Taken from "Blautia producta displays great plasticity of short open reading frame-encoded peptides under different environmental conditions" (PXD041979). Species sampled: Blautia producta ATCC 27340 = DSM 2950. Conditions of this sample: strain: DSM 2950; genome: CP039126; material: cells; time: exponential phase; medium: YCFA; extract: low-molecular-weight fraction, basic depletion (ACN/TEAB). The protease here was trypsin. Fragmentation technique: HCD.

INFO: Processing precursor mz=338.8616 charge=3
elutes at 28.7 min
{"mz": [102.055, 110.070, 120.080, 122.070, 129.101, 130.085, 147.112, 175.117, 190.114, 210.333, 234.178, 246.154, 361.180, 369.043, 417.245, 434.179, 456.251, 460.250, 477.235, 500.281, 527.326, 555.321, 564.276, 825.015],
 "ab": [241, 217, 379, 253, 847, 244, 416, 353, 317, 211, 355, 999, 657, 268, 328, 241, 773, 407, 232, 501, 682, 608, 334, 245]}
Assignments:
  175.117 y1
  246.154 y2
  361.180 y3
  460.250 y4
  456.251 b4
  555.321 b5
  527.326 a5
  102.055 Imm-E
ID: RIEGVVDAR
Match probability: 99%
Modifications: none
Molecular formula: C42H75N15O14
Monoisotopic mass: 1013.5618 Da
Organism: Blautia producta
Measured neutral mass: 1013.563 Da
Order taken from the database: R1-G4